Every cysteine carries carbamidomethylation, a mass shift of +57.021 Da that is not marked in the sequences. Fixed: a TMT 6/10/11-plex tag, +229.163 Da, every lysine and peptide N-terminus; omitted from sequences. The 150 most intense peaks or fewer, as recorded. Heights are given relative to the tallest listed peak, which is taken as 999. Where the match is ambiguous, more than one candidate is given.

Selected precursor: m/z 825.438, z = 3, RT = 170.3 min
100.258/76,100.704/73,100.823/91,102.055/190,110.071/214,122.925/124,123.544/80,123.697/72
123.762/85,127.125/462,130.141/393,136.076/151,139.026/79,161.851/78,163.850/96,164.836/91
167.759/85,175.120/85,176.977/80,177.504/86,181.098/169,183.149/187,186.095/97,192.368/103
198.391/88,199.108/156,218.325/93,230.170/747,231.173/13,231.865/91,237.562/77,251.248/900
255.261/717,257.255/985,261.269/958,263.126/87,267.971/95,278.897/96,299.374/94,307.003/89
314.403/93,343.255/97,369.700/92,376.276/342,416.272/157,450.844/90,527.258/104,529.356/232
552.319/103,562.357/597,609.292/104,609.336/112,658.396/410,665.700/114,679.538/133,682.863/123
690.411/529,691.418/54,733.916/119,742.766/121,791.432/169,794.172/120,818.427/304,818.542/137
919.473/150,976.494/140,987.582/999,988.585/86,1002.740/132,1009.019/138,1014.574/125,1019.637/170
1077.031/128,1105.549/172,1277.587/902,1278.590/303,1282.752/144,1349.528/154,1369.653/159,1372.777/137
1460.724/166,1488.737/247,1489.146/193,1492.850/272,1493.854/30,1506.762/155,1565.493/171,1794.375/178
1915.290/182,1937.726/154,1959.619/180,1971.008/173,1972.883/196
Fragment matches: imm. E at 102.055, reporter ion at 127.125, reporter ion at 130.141, tag ion at 230.170, tag ion iso1 at 231.173, y1 at 376.276, b2 at 416.272, b3 at 529.356, y2 at 562.357, b4 at 658.396, y3 at 690.411, y3 iso1 at 691.418, b5 at 818.427, b6 at 919.473, b7 at 976.494, y6 at 987.582, y6 iso1 at 988.585, b8 at 1105.549, b10 at 1277.587, b10 iso1 at 1278.590
Proposed sequence: VSLECTGEGDPIPTVQWK
Probability correct: 99%
Calculated monoisotopic mass: 2473.2929 Da
Explained intensity: 37%
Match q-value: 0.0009
Organism: Mytilus galloprovincialis

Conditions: Taxon: Mytilus galloprovincialis. Sample details: run type: fraction series; material: gills; mixed conditions: control, solvent control (acetone) and TDCPP 10 µg/L at 7 and 28 days; extract: high pH reversed-phase peptide fraction; fraction: fraction 5. Proteins were subjected to digestion with trypsin. MS instrument: LTQ Orbitrap Elite.